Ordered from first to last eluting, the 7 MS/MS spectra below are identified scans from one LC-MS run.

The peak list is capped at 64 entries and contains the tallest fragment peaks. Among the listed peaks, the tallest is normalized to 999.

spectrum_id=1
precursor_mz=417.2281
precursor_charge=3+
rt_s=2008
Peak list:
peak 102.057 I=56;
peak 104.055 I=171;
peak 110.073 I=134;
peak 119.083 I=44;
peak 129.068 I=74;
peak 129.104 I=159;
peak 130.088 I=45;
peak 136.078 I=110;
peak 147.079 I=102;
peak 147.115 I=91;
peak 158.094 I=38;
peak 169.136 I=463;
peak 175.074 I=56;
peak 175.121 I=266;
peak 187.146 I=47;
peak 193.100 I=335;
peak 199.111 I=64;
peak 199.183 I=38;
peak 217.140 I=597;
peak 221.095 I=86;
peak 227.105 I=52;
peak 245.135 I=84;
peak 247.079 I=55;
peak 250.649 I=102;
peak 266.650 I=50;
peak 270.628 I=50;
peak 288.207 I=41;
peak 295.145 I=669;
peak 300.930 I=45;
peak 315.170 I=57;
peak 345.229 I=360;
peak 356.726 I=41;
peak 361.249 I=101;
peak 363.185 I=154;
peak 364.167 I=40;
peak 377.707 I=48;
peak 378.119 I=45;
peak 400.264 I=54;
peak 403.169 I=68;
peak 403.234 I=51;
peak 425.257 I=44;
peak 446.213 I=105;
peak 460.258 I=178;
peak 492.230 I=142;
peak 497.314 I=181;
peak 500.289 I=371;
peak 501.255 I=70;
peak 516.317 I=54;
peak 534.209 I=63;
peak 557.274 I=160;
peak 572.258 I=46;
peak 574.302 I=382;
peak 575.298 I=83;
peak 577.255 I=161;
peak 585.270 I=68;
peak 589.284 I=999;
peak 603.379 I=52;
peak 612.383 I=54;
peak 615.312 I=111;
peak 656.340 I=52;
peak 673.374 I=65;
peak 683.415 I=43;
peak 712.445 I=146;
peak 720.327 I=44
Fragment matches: 102.06 imm E, 110.07 imm H, 147.08 a2, 158.09 y1-NH3, 175.07 b2, 175.12 y1, 356.73 y6 2+, 403.23 y3, 425.26 y7 2+, 516.32 y4, 712.45 y6
Peptide candidates:
- SSPEHPVLIDR (high)
PTMs: none; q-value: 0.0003; Protein: Carbamoyl phosphate synthase large chain (carB, A0A7Z8G4P0)
Another precursor seems to contribute: KLIEQAAPPGVK/3 at m/z 417.59, with 147.12 y1, 400.26 y4, 497.31 y5, 612.38 b5, 683.42 b6

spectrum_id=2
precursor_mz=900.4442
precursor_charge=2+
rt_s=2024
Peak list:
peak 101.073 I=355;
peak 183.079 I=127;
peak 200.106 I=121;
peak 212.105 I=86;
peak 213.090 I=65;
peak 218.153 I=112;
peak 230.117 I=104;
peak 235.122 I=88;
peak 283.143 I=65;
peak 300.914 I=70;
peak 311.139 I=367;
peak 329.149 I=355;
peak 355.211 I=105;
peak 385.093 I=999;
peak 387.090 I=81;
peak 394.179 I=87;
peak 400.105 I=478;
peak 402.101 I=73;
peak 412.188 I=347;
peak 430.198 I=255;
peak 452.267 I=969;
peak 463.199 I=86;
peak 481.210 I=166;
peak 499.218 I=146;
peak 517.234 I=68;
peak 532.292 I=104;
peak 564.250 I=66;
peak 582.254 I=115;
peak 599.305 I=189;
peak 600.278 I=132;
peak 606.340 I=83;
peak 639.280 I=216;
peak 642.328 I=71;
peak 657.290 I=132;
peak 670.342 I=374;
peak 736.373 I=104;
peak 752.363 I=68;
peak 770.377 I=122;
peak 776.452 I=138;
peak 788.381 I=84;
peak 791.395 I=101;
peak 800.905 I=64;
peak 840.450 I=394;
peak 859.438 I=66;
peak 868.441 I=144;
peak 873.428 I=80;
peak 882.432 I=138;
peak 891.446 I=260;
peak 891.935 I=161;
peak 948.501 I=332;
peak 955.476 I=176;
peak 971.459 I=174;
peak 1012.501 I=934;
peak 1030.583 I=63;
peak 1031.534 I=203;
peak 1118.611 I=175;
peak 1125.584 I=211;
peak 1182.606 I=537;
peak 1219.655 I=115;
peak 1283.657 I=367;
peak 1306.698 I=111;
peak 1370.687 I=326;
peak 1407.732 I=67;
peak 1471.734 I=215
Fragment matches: 101.07 imm Q, 183.08 b2-H2O, 200.11 internal AQ, 212.11 internal QT-H2O, 218.15 y2, 230.12 internal QT, 235.12 internal PH, 311.14 b3-H2O, 329.15 b3, 355.21 y3, 412.19 b4-H2O, 430.20 b4, 452.27 y4, 499.22 b5-H2O, 517.23 b5, 599.31 y5, 606.34 y6-CH4SO, 642.33 y13 2+, 657.29 b7-H2O, 670.34 y6, 736.37 y15 2+, 770.38 b8-H2O, 776.45 y8-CH4SO, 788.38 b8, 791.40 y16-H2O 2+, 840.45 y8, 868.44 precursor-CH4SO 2+, 891.45 precursor-H2O 2+, 891.94 precursor-NH3 2+, 948.50 y10-CH4SO, 955.48 y9, 1012.50 y10, 1118.61 y12-CH4SO, 1125.58 y11, 1182.61 y12, 1219.66 y13-CH4SO, 1283.66 y13, 1306.70 y14-CH4SO, 1370.69 y14, 1407.73 y15-CH4SO, 1471.73 y15
Peptide candidates:
- EAQTSTGLGDGIAM(+15.99)PHAK (very high)
PTMs: oxidation on M14; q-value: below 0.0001

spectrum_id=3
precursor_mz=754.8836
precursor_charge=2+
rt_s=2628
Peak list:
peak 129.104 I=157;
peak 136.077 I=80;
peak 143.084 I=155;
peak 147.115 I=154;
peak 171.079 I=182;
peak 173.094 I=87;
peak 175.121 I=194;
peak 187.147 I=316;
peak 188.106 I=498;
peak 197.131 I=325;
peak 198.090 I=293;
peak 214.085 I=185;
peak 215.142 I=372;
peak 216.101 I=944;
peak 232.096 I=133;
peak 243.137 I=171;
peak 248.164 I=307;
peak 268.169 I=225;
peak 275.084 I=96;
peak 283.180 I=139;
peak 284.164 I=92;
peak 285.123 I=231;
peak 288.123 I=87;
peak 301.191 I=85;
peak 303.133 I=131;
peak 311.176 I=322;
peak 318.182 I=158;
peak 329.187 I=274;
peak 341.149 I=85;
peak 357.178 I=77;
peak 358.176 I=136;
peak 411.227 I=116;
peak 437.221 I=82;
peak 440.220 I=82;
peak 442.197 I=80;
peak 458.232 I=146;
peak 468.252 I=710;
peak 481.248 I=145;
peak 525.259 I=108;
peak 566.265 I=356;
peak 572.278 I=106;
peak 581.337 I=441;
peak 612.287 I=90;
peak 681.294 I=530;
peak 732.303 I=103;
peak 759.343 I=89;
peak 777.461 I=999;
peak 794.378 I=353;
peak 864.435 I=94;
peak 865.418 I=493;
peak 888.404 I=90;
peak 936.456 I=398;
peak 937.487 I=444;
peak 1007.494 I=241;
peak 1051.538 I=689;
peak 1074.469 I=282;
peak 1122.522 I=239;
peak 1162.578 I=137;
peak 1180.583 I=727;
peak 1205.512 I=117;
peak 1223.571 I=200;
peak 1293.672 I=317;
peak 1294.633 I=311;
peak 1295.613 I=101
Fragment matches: 129.10 y1-H2O, 136.08 imm Y, 147.12 y1, 187.15 internal TL-CO, 188.11 a2, 197.13 internal PV, 198.09 b2-H2O, 215.14 internal TL, 216.10 b2, 243.14 internal LE, 248.16 y2, 275.08 internal NC(+57.02), 301.19 a3, 311.18 b3-H2O, 329.19 b3, 411.23 y3, 440.22 b4-H2O, 458.23 b4, 468.25 y4, 572.28 b5, 581.34 y5, 732.30 b6, 777.46 y7, 937.49 y8, 1051.54 y9, 1162.58 y10-H2O, 1180.58 y10, 1293.67 y11
Peptide candidates:
- NTLENC(+57.02)PVLGYTK (very high)
PTMs: carbamidomethylation on C6; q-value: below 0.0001

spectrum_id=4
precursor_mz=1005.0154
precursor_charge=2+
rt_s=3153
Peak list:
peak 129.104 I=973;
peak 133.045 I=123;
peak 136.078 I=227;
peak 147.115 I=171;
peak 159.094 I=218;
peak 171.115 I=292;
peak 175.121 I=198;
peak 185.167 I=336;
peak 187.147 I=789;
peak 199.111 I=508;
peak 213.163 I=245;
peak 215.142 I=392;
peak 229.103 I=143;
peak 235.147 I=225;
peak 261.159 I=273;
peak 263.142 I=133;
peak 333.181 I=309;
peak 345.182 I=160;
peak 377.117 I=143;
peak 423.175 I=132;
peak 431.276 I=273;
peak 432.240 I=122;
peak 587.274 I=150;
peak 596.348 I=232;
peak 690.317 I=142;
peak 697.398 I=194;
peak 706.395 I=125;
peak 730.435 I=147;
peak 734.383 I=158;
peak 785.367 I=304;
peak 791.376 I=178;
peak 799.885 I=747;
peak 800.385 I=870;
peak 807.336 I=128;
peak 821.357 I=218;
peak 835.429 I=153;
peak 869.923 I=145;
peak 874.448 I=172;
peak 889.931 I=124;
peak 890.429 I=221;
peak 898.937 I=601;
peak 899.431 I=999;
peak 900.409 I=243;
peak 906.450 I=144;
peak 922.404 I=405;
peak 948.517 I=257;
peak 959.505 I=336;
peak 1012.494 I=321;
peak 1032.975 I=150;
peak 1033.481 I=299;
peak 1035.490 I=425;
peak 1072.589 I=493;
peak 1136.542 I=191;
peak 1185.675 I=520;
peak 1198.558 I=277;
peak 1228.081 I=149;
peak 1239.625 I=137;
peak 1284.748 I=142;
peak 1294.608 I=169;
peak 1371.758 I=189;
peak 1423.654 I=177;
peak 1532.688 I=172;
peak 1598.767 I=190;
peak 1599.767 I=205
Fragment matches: 129.10 y1-H2O, 147.12 y1, 185.17 a2, 213.16 b2, 261.16 y2, 587.27 internal PMMNI, 785.37 y8, 791.38 y15-NH3 2+, 799.89 y15 2+, 800.39 y15 2+ iso1, 889.93 y17-H2O 2+, 890.43 y17-NH3 2+, 898.94 y17 2+, 899.43 y17 2+ iso1, 1012.49 y10, 1239.63 y12, 1598.77 y15, 1599.77 y15 iso1
Peptide candidates:
- VLPTPMMNIINGGSHADNK (high)
PTMs: none; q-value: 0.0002; Protein: Enolase (eno, A0A2R7ZY60)

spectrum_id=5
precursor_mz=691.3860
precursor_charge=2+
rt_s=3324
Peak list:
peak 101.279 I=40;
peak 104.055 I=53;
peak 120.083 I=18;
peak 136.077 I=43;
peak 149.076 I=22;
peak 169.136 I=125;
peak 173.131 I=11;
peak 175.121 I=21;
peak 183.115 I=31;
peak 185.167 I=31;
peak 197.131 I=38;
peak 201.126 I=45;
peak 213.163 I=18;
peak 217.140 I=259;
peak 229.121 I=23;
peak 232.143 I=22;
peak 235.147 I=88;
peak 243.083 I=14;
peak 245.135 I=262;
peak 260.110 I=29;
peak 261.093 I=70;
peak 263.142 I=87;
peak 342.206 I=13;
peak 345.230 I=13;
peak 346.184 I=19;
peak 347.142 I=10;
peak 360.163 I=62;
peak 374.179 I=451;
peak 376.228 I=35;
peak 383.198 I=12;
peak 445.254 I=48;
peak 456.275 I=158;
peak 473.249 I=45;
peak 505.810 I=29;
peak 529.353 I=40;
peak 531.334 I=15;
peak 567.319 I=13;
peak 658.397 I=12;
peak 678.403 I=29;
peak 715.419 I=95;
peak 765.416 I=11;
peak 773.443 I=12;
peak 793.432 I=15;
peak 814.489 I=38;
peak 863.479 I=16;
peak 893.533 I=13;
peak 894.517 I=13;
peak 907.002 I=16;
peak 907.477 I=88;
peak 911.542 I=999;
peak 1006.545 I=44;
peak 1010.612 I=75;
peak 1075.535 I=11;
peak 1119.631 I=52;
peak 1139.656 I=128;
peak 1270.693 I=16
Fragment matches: 120.08 imm F, 136.08 imm Y, 175.12 y1, 235.15 a2, 245.14 b2-H2O, 263.14 b2, 376.23 b3, 531.33 y5, 678.40 y6, 793.43 y7, 907.48 y8, 1006.55 y9, 1119.63 y10
Peptide candidates:
- YVLVNDFGSVIR (high)
PTMs: none; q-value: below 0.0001

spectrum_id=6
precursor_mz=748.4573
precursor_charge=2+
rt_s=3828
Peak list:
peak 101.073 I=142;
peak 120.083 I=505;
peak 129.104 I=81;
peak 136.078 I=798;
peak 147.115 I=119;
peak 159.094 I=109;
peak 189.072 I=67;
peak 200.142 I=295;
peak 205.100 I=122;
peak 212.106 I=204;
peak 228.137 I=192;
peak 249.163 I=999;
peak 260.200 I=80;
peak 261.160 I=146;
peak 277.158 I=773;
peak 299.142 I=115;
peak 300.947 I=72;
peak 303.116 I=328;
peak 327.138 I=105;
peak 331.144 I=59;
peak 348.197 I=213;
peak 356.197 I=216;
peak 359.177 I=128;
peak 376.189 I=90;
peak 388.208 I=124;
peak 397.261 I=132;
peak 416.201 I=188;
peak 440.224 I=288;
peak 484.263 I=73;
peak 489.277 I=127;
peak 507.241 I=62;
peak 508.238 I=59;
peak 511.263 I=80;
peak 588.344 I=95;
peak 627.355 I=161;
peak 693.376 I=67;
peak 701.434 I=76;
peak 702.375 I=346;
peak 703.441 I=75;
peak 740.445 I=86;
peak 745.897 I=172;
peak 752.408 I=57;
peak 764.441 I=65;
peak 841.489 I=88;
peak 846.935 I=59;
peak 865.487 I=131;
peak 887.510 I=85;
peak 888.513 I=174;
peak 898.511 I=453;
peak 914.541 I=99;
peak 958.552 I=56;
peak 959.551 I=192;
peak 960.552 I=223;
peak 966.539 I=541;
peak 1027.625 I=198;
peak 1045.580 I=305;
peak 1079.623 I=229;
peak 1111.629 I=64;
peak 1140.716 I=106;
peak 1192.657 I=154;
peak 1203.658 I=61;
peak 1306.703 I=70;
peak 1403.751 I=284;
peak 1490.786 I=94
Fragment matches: 101.07 imm Q, 129.10 y1-H2O, 147.12 y1, 200.14 a2, 228.14 b2, 260.20 y2, 356.20 b3, 914.54 y8, 1027.63 y9, 1140.72 y10
Peptide candidates:
- NLQILDNAIQLIK (high)
PTMs: none; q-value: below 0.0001; Protein: DNA polymerase III subunit alpha (CKN69_10565, A0A7Z8CY54)
Another precursor seems to contribute: IYYLAMSPNFFGTITEHLK/3 at m/z 749.06, with 277.16 b2, 397.26 y3, 440.22 b3, 627.36 y5, 841.49 y7, 898.51 y8, 1045.58 y9, 1192.66 y10, 1306.70 y11, 1403.75 y12, 1490.79 y13

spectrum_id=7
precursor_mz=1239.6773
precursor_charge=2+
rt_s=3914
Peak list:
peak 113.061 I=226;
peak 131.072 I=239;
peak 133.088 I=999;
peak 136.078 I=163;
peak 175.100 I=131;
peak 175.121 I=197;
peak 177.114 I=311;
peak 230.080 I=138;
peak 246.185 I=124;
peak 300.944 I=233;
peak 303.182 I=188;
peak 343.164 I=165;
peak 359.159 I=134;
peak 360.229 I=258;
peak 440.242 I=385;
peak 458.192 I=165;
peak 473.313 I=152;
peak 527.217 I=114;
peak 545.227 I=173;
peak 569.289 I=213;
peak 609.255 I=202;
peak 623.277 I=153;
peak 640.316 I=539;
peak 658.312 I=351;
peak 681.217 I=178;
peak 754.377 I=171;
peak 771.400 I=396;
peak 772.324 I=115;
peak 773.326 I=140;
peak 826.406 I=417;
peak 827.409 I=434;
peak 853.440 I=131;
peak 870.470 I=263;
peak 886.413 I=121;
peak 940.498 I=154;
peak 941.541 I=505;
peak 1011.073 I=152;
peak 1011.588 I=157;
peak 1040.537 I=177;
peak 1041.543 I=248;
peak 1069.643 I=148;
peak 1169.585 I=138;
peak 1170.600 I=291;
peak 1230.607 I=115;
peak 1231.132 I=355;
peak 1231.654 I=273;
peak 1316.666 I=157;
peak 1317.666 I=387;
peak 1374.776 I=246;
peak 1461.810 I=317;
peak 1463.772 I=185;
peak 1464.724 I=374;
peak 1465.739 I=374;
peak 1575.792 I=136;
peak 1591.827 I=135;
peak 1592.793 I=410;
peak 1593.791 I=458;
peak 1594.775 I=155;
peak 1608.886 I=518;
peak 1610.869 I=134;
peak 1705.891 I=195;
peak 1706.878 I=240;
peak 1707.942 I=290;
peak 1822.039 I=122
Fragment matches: 230.08 b2, 246.19 y2, 343.16 b3, 360.23 y3, 458.19 b4, 473.31 y4, 527.22 b5-H2O, 545.23 b5, 658.31 b6, 754.38 b7-NH3, 771.40 b7, 853.44 b8-NH3, 870.47 b8, 941.54 y8, 1011.07 y18 2+, 1069.64 y9, 1374.78 y12, 1461.81 y13, 1608.89 y14, 1707.94 y15
Peptide candidates:
- NDIDSLLVFSGFTKPEELLNVK (very high)
PTMs: none; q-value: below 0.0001; Protein: TIGR01457 family HAD-type hydrolase (CKN69_05325, A0A5F0N1U8)

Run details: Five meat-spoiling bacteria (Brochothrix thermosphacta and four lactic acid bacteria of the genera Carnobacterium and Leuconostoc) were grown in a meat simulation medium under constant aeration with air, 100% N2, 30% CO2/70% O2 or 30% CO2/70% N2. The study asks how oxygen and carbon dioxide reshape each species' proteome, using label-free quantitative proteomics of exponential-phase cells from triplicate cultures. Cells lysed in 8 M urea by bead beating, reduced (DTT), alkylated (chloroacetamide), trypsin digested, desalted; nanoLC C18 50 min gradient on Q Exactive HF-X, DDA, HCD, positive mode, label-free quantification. Conditions of this sample: material: bacterial cells; medium: meat simulation medium; time: exponential growth phase. Protein digestion was performed with trypsin. The measurements used Q Exactive HF-X as the mass spectrometer and HCD for fragmentation.